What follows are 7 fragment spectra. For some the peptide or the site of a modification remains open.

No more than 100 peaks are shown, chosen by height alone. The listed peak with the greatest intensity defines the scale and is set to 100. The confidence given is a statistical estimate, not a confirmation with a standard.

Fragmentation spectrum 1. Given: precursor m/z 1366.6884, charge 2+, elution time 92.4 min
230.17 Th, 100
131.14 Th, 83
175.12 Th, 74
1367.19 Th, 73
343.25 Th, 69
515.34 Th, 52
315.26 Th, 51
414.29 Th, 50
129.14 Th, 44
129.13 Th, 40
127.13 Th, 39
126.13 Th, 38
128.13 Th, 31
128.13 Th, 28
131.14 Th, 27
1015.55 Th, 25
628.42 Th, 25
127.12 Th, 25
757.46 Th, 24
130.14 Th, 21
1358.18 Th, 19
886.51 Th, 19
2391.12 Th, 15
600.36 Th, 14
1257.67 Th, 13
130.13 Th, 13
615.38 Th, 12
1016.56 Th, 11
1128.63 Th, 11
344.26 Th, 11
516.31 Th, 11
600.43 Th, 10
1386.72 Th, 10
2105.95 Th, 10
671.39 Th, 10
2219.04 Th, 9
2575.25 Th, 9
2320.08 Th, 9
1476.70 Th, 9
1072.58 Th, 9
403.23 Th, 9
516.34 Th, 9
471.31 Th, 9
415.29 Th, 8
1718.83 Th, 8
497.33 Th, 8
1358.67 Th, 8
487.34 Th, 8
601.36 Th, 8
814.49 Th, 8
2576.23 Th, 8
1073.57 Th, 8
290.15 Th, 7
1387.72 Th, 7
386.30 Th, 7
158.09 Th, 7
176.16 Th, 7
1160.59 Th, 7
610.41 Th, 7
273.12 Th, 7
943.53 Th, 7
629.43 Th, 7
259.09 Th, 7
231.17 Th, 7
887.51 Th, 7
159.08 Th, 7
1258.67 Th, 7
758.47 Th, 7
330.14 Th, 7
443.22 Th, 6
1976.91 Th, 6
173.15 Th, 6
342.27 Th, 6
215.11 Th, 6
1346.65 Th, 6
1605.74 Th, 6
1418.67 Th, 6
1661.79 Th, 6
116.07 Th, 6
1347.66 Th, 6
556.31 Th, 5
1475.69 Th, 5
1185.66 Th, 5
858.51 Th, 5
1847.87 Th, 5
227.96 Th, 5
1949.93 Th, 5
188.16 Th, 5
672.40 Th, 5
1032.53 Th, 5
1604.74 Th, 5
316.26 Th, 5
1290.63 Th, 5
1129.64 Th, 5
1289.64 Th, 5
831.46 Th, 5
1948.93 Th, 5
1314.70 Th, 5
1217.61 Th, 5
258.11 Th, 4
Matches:
1. (+229.16)-IATLEEELEEE(+57.02)QSNSEVLLDR - uncertain, 55%
2. (+229.16)-IATLEEELEEEQSNSE(+57.02)VLLDR - outside chance, 5%
Peak assignments, taking the likeliest candidate: tag ion = 230.17 | reporter ion = 131.14 | y1 = 175.12 | b1 = 343.25 | b3 = 515.34 | a1 = 315.26 | b2 = 414.29 | reporter ion = 129.14 | reporter ion = 129.13 | reporter ion = 127.13 | reporter ion = 126.13 | reporter ion = 128.13 | reporter ion = 128.13 | reporter ion = 131.14 | b7 = 1015.55 | b4 = 628.42 | reporter ion = 127.12 | b5 = 757.46 | reporter ion = 130.14 | precursor-NH3^2+ = 1358.18 | b6 = 886.51 | b9 = 1257.67 | reporter ion = 130.13 | y5 = 615.38 | b7 iso1 = 1016.56 | b8 = 1128.63 | b1 iso1 = 344.26 | y4 = 516.31 | a4 = 600.43 | b10 = 1386.72 | y12 iso1 = 1476.70 | y3 = 403.23 | b3 iso1 = 516.34 | b2 iso1 = 415.29 | b3-H2O = 497.33 | precursor-NH3^2+ iso1 = 1358.67 | a3 = 487.34 | y2 = 290.15 | b10 iso1 = 1387.72 | a2 = 386.30 | y1-NH3 = 158.09 | y10 = 1160.59 | b4-H2O = 610.41 | y2-NH3 = 273.12 | b4 iso1 = 629.43 | internal EE = 259.09 | tag ion iso1 = 231.17 | b6 iso1 = 887.51 | b9 iso1 = 1258.67 | b5 iso1 = 758.47 | internal QSN = 330.14 | y11 = 1346.65 | y13 iso1 = 1605.74 | y11 iso1 = 1347.66 | y12 = 1475.69 | a6 = 858.51 | y9 = 1032.53 | y13 = 1604.74 | a1 iso1 = 316.26 | b8 iso1 = 1129.64 | y7 = 831.46

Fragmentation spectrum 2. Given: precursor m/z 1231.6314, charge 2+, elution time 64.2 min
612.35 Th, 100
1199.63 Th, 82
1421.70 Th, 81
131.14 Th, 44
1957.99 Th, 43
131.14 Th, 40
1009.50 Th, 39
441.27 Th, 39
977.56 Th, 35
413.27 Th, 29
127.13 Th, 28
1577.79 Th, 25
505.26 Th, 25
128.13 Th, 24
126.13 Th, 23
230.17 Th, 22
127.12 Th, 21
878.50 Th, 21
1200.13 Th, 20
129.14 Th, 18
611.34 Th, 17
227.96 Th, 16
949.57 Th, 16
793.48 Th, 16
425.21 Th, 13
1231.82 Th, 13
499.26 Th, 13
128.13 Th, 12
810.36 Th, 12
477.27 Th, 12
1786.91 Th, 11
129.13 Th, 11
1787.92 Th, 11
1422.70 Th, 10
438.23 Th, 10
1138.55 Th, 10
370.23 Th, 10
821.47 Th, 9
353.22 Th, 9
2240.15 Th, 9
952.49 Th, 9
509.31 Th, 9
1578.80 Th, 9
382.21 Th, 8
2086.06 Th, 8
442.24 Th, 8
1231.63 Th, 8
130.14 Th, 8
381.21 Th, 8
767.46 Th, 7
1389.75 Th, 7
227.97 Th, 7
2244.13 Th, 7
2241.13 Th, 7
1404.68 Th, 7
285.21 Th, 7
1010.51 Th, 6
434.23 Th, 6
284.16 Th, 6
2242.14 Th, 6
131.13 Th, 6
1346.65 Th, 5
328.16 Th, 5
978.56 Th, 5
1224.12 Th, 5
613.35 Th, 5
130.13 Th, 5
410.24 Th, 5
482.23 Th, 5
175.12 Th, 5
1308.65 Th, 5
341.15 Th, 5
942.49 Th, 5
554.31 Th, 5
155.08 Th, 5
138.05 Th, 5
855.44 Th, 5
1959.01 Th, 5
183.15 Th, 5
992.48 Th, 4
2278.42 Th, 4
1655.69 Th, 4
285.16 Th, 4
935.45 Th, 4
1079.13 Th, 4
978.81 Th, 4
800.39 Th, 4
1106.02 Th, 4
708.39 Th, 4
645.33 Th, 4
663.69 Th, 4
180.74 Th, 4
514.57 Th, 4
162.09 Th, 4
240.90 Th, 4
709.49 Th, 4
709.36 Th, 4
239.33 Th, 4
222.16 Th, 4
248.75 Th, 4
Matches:
1. (+229.16)-M(+15.99)GAP(+15.99)GPIGVP(+15.99)GLEGPAGDIGPP(+15.99)GR - favoured, 70%
2. (+229.16)-M(+15.99)GAPGP(+15.99)IGVP(+15.99)GLEGPAGDIGPP(+15.99)GR - outside chance, 5%
Peak assignments, taking the likeliest candidate: y6 = 612.35 | precursor-CH4SO^2+ = 1199.63 | y15 = 1421.70 | reporter ion = 131.14 | y21 = 1957.99 | reporter ion = 131.14 | y11 = 1009.50 | b3-CH4SO = 441.27 | b9-CH4SO = 977.56 | reporter ion = 127.13 | y17 = 1577.79 | b3 = 505.26 | reporter ion = 128.13 | reporter ion = 126.13 | tag ion = 230.17 | reporter ion = 127.12 | b8-CH4SO = 878.50 | precursor-CH4SO^2+ iso1 = 1200.13 | reporter ion = 129.14 | b5-CH4SO = 611.34 | y4-NH3 = 425.21 | y5 = 499.26 | reporter ion = 128.13 | a3 = 477.27 | b18-CH4SO = 1786.91 | reporter ion = 129.13 | b18-CH4SO iso1 = 1787.92 | y15 iso1 = 1422.70 | internal P(+15.99)GPIG = 438.23 | y12 = 1138.55 | b7-CH4SO = 821.47 | y10 = 952.49 | y17 iso1 = 1578.80 | y23 = 2086.06 | y4 = 442.24 | precursor^2+ = 1231.63 | reporter ion = 130.14 | internal P(+15.99)GPI = 381.21 | b13-CH4SO = 1389.75 | y15-NH3 = 1404.68 | y11 iso1 = 1010.51 | b2 = 434.23 | internal P(+15.99)GL = 284.16 | reporter ion = 131.13 | y3-NH3 = 328.16 | b9-CH4SO iso1 = 978.56 | y6 iso1 = 613.35 | reporter ion = 130.13 | y5-NH3 = 482.23 | y1 = 175.12 | y14 = 1308.65 | internal PAGD = 341.15 | b8 = 942.49 | b4-CH4SO = 554.31 | internal GP = 155.08 | y9 = 855.44 | y21 iso1 = 1959.01 | y11-NH3 = 992.48 | y10-NH3 = 935.45 | b6-CH4SO = 708.39 | y7-H2O = 709.36

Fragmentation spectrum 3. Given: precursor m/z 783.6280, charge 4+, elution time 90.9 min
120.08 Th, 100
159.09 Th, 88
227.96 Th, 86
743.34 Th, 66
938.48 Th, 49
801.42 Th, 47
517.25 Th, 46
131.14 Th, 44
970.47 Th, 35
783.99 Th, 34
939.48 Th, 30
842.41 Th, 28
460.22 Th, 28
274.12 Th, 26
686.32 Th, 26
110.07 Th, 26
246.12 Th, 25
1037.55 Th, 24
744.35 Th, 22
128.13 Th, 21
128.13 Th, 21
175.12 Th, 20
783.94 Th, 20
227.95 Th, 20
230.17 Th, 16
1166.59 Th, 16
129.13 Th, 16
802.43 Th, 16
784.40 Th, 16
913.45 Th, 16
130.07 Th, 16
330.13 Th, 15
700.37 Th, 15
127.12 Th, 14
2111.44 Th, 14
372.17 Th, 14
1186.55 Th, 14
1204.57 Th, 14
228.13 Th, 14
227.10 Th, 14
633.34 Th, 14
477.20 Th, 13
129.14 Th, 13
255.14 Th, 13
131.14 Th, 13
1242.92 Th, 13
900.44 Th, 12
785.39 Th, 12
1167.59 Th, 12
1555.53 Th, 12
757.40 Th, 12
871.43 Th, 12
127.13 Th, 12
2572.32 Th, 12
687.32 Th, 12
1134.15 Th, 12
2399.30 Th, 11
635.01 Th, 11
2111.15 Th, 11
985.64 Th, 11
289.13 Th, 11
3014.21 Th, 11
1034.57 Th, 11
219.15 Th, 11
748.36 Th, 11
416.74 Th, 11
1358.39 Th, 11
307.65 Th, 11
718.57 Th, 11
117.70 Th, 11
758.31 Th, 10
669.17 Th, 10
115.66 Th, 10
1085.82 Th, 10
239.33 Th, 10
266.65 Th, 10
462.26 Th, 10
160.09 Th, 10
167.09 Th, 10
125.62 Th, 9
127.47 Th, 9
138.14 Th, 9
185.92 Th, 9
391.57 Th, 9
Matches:
1. (+229.16)-D(+57.02)DPEVQFSWFVDDVEVHTAQTQPR - outside chance, 35%
2. (+229.16)-DD(+57.02)PEVQFSWFVDDVEVHTAQTQPR - outside chance, 35%
Peak assignments, taking the likeliest candidate: F immonium = 120.08 | W immonium = 159.09 | b4 = 743.34 | y8 = 938.48 | y7 = 801.42 | b2 = 517.25 | reporter ion = 131.14 | b6 = 970.47 | y8 iso1 = 939.48 | b5 = 842.41 | internal SW = 274.12 | H immonium = 110.07 | internal SW-CO = 246.12 | y9 = 1037.55 | b4 iso1 = 744.35 | reporter ion = 128.13 | reporter ion = 128.13 | y1 = 175.12 | tag ion = 230.17 | y10 = 1166.59 | reporter ion = 129.13 | y7 iso1 = 802.43 | internal VDD = 330.13 | y6 = 700.37 | reporter ion = 127.12 | b8-H2O = 1186.55 | b8 = 1204.57 | internal VQ = 228.13 | internal PE = 227.10 | y11^2+ = 633.34 | internal FVDD = 477.20 | reporter ion = 129.14 | y2-NH3 = 255.14 | reporter ion = 131.14 | y15^2+ = 871.43 | reporter ion = 127.13 | y13^2+ = 748.36 | W immonium iso1 = 160.09

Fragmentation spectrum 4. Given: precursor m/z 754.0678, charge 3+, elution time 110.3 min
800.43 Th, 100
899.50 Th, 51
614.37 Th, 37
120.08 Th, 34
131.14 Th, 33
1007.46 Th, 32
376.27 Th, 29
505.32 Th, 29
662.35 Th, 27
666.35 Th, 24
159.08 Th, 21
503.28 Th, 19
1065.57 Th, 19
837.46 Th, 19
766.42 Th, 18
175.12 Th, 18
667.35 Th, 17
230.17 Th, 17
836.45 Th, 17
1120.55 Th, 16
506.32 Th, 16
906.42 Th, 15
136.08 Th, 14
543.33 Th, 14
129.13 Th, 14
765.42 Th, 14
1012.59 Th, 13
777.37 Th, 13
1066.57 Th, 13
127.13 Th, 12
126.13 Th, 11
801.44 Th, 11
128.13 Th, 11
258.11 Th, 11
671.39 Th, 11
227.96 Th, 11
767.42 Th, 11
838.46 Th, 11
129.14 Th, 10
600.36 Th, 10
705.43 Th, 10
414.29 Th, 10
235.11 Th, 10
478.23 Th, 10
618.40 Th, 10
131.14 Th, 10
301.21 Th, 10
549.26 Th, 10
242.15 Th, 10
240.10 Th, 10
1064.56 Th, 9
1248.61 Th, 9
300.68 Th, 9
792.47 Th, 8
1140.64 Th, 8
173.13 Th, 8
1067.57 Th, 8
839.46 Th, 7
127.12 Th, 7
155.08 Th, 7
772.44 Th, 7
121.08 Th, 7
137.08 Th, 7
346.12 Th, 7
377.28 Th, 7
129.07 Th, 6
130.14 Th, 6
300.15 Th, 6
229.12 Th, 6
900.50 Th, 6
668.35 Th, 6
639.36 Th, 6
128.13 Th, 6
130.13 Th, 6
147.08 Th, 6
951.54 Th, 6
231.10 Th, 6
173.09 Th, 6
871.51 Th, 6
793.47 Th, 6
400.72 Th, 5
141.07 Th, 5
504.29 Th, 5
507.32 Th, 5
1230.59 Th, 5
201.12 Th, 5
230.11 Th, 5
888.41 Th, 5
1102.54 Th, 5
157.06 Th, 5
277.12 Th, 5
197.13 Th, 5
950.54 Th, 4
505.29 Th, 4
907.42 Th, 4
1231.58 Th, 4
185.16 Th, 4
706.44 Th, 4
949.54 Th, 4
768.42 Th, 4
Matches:
1. (+229.16)-ALE(+57.02)AEVLQLTEDLASSER - uncertain, 60%
2. (+229.16)-ALEAE(+57.02)VLQLTEDLASSER - outside chance, 10%
Peak assignments, taking the likeliest candidate: b5 = 800.43 | b6 = 899.50 | reporter ion = 131.14 | y9 = 1007.46 | y6 = 662.35 | y1 = 175.12 | tag ion = 230.17 | y10 = 1120.55 | y8 = 906.42 | reporter ion = 129.13 | b7 = 1012.59 | y7 = 777.37 | reporter ion = 127.13 | reporter ion = 126.13 | b5 iso1 = 801.44 | reporter ion = 128.13 | b4 = 671.39 | reporter ion = 129.14 | b3 = 600.36 | b2 = 414.29 | y4 = 478.23 | reporter ion = 131.14 | b1 = 301.21 | y5 = 549.26 | y11 = 1248.61 | b8 = 1140.64 | reporter ion = 127.12 | a5 = 772.44 | internal TED = 346.12 | reporter ion = 130.14 | internal AEV = 300.15 | b6 iso1 = 900.50 | reporter ion = 128.13 | reporter ion = 130.13 | a6 = 871.51 | y11-H2O = 1230.59 | y8-H2O = 888.41 | y10-H2O = 1102.54 | y8 iso1 = 907.42 | y11-NH3 = 1231.58

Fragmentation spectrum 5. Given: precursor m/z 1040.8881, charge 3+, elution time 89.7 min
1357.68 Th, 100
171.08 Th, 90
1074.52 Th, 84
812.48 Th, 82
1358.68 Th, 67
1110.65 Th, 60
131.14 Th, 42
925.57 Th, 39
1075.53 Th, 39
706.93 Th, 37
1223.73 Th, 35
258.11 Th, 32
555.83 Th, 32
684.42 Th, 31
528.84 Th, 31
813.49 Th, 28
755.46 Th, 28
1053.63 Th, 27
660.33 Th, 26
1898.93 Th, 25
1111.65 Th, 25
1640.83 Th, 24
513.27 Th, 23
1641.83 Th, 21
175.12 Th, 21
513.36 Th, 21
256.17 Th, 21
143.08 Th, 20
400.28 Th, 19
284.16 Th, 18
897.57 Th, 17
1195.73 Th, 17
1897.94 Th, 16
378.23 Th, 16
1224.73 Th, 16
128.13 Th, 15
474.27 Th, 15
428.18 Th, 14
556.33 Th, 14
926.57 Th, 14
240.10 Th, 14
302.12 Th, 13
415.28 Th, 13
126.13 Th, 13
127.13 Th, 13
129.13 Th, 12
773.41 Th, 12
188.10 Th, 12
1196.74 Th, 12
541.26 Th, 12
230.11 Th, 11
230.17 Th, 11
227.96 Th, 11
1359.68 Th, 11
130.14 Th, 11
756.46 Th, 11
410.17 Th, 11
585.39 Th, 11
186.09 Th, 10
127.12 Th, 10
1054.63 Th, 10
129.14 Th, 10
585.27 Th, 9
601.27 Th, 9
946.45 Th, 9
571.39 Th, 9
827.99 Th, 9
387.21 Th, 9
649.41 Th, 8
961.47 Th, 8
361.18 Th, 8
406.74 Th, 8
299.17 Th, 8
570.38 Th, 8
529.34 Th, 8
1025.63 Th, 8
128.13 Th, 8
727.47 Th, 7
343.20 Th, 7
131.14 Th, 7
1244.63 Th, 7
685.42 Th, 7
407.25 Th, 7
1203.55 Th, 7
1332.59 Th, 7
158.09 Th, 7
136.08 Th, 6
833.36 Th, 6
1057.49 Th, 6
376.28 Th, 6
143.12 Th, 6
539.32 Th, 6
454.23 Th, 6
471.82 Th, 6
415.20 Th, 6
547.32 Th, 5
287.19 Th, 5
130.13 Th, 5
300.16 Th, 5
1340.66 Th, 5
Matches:
1. (+229.16)-GLLGNAGLQGLP(+15.99)GSP(+15.99)GIP(+15.99)GLP(+15.99)GMIGEIGER - favoured, 70%
Peak assignments: y13 = 1357.68 | internal P(+15.99)G = 171.08 | y10 = 1074.52 | b7 = 812.48 | y13 iso1 = 1358.68 | b10 = 1110.65 | reporter ion = 131.14 | b8 = 925.57 | y10 iso1 = 1075.53 | b11 = 1223.73 | internal P(+15.99)GS = 258.11 | b5 = 684.42 | b7 iso1 = 813.49 | b6 = 755.46 | b9 = 1053.63 | y6 = 660.33 | y19 iso1 = 1898.93 | b10 iso1 = 1111.65 | y16 = 1640.83 | y16 iso1 = 1641.83 | y1 = 175.12 | b3 = 513.36 | internal P(+15.99)G-CO = 143.08 | b2 = 400.28 | internal GLP(+15.99) = 284.16 | a8 = 897.57 | a11 = 1195.73 | y19 = 1897.94 | b11 iso1 = 1224.73 | reporter ion = 128.13 | y4 = 474.27 | internal P(+15.99)GSP(+15.99)G = 428.18 | b8 iso1 = 926.57 | internal P(+15.99)GS-H2O = 240.10 | internal P(+15.99)GM = 302.12 | reporter ion = 126.13 | reporter ion = 127.13 | reporter ion = 129.13 | y7 = 773.41 | a11 iso1 = 1196.74 | internal P(+15.99)GSP(+15.99)GI = 541.26 | tag ion = 230.17 | y13 iso2 = 1359.68 | reporter ion = 130.14 | b6 iso1 = 756.46 | internal NA = 186.09 | reporter ion = 127.12 | b9 iso1 = 1054.63 | reporter ion = 129.14 | internal P(+15.99)GLP(+15.99)GM = 585.27 | internal P(+15.99)GMIGE = 601.27 | y9 = 961.47 | y3 = 361.18 | internal GLQ = 299.17 | b4 = 570.38 | a9 = 1025.63 | reporter ion = 128.13 | a6 = 727.47 | reporter ion = 131.14 | y12 = 1244.63 | b5 iso1 = 685.42 | y1-NH3 = 158.09 | y10-NH3 = 1057.49 | internal P(+15.99)GIP(+15.99)G = 454.23 | internal LP(+15.99)GM = 415.20 | b1 = 287.19 | reporter ion = 130.13 | internal IGE = 300.16

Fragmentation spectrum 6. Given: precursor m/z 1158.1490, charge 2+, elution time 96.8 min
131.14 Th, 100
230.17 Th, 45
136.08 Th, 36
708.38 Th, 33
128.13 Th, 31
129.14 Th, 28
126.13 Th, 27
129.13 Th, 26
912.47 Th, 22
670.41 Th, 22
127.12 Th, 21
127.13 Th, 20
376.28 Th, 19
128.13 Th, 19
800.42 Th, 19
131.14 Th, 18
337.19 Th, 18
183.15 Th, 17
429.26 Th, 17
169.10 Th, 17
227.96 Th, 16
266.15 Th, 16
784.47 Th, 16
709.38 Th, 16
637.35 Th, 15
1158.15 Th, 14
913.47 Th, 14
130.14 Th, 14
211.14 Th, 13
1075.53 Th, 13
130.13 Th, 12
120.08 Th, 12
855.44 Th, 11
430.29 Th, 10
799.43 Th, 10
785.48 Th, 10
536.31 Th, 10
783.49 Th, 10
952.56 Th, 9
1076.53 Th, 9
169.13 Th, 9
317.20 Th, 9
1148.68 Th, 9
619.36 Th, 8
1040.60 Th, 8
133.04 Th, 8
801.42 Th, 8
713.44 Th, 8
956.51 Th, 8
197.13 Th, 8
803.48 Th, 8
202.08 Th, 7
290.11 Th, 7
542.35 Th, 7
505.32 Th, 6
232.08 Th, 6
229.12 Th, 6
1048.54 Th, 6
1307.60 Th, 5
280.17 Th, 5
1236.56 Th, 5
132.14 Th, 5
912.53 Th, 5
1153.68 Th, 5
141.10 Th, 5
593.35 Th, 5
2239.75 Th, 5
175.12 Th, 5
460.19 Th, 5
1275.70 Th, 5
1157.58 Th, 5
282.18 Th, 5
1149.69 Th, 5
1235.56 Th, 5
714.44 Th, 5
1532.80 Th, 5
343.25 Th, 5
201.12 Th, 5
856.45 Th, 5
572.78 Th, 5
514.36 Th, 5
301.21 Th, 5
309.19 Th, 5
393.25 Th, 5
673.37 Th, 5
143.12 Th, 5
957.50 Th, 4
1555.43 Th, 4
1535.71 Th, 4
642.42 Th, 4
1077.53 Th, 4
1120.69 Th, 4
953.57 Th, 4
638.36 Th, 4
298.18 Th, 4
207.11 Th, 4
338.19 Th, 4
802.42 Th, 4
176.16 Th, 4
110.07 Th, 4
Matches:
1. (+229.16)-AQLQIEQLTT(+27.99)ELANEK(+229.16) - uncertain, 50%
2. (+229.16)-AQLQIEQLT(+27.99)TELANEK(+229.16) - uncertain, 40%
Peak assignments, taking the likeliest candidate: reporter ion = 131.14 | tag ion = 230.17 | reporter ion = 128.13 | reporter ion = 129.14 | reporter ion = 126.13 | reporter ion = 129.13 | b4 = 670.41 | reporter ion = 127.12 | reporter ion = 127.13 | y1 = 376.28 | reporter ion = 128.13 | reporter ion = 131.14 | b2 = 429.26 | precursor^2+ = 1158.15 | reporter ion = 130.14 | reporter ion = 130.13 | b5 = 783.49 | y3 = 619.36 | b7 = 1040.60 | y5 = 803.48 | b3 = 542.35 | y2 = 505.32 | reporter ion iso1 = 132.14 | b6 = 912.53 | b8 = 1153.68 | y9 = 1275.70 | y11 = 1532.80 | a3 = 514.36 | b1 = 301.21 | y4-NH3 = 673.37 | a4 = 642.42

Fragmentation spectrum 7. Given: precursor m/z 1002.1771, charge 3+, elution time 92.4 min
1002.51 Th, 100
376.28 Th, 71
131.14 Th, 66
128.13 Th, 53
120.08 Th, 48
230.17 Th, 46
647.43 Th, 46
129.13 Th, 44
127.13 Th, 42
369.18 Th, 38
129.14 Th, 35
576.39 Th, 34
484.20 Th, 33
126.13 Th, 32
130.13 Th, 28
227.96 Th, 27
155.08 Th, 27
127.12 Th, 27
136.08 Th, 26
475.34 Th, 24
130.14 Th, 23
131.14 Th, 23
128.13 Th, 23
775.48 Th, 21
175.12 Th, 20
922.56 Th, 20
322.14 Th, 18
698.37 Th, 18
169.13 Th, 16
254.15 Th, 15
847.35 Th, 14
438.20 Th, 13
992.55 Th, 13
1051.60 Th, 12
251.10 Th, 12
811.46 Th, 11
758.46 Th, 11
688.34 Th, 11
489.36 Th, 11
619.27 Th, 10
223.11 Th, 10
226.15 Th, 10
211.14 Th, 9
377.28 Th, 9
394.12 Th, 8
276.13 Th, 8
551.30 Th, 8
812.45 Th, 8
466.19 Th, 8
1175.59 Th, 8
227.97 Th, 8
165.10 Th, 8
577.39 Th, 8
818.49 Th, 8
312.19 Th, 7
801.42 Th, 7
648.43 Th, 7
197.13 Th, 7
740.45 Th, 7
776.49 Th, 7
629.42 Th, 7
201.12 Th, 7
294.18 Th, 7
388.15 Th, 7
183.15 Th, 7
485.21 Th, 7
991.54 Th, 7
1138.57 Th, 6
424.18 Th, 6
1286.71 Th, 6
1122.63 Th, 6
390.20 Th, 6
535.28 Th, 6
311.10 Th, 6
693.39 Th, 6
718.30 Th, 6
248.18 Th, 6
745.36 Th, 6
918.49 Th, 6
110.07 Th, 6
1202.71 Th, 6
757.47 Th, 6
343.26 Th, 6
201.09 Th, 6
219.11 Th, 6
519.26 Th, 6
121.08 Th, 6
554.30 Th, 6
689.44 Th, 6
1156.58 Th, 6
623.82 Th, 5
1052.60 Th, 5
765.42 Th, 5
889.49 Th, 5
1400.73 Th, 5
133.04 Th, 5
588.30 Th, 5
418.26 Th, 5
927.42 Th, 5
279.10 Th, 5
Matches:
1. SYAFLSNGSLPVPGVDDYAEFQATVK(+229.16) - probable, 90%
Modifications: a TMT 6/10/11-plex tag on K26
Error: +0.9 ppm
Bonds covered: 12 of 25
Residues the ladder does not order: S1-Y2, F4-S9, L10-D16, D17-Y18
Peak assignments: y1 = 376.28 | reporter ion = 131.14 | reporter ion = 128.13 | F immonium = 120.08 | tag ion = 230.17 | y4 = 647.43 | reporter ion = 129.13 | reporter ion = 127.13 | internal PGVD = 369.18 | reporter ion = 129.14 | y3 = 576.39 | internal PGVDD = 484.20 | reporter ion = 126.13 | reporter ion = 130.13 | reporter ion = 127.12 | Y immonium = 136.08 | y2 = 475.34 | reporter ion = 130.14 | reporter ion = 131.14 | reporter ion = 128.13 | y5 = 775.48 | y6 = 922.56 | b3 = 322.14 | internal VPG = 254.15 | y7 = 1051.60 | b2 = 251.10 | y5-NH3 = 758.46 | a2 = 223.11 | y1 iso1 = 377.28 | internal DDY = 394.12 | y3 iso1 = 577.39 | y4 iso1 = 648.43 | y5 iso1 = 776.49 | y4-H2O = 629.42 | internal PVP = 294.18 | internal PGVDD iso1 = 485.21 | y8 = 1122.63 | y5-H2O = 757.47 | F immonium iso1 = 121.08 | y7 iso1 = 1052.60 | y10 = 1400.73 | b9 = 927.42

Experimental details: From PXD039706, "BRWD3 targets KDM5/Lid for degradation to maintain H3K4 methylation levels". Sample species: Drosophila melanogaster. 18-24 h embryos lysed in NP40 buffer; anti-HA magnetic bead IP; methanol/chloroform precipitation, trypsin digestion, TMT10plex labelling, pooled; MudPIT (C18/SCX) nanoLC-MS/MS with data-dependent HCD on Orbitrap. Proteolytic enzyme: trypsin. Note that the data were acquired on Orbitrap Fusion with HCD fragmentation.